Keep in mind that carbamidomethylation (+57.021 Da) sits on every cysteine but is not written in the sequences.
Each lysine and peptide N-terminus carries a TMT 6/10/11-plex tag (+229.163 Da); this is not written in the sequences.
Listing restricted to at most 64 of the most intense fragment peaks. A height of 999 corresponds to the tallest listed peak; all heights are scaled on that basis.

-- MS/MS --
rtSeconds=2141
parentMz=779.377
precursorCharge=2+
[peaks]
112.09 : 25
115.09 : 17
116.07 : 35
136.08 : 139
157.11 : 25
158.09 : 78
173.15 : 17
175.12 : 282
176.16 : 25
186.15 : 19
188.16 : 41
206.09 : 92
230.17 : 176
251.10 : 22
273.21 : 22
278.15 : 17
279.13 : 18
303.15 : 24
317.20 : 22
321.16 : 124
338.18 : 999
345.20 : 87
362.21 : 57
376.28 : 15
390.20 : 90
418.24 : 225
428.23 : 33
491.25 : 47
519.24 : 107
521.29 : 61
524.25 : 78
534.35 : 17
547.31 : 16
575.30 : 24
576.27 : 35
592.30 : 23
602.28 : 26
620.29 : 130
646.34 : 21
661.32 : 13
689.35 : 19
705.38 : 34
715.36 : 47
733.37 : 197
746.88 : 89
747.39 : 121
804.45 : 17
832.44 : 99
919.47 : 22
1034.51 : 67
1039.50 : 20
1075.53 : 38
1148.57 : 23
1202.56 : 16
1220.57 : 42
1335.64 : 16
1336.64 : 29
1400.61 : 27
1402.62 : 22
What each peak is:
  175.12 y_1
  338.18 y_2
  524.25 y_4
  1039.50 y_9
  390.20 b_1
  519.24 b_2
  620.29 b_3
  733.37 b_4
  832.44 b_5
  919.47 b_6
  1034.51 b_7
  1220.57 b_9
  157.11 y_1-H2O
  158.09 y_1-NH3
  321.16 y_2-NH3
  576.27 y_10-NH3^2+
  602.28 b_3-H2O
  715.36 b_4-H2O
  1202.56 b_9-H2O
  362.21 a_1
  491.25 a_2
  592.30 a_3
  705.38 a_4
  804.45 a_5
  112.09 imm. R-NH3
  136.08 imm. Y
  230.17 tag ion
Suggested sequence: CQ[Deamidated]TLVSDADYR
ID confidence: high
Elemental formula: C62[13C]4H105N16[15N]O24S
Monoisotopic mass: 1556.7344 Da
Explained intensity: 70%
Species: Mus musculus
Order taken from the database: A8-D9

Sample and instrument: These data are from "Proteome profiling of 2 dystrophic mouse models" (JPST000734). Organism of origin: Mus musculus. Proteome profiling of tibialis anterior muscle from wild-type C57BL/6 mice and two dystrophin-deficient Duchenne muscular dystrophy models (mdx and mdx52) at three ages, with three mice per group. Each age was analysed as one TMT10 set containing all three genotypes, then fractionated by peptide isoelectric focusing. Recorded for this sample: strain: C57BL/6 background; material: tibialis anterior muscle; health: mixed: healthy and Duchenne muscular dystrophy models; multiplexed genotypes: wild type, mdx, mdx52 (3 mice each); fraction: IEF fraction 14. Enzymatic digestion was performed using trypsin. Setup: Q Exactive, HCD.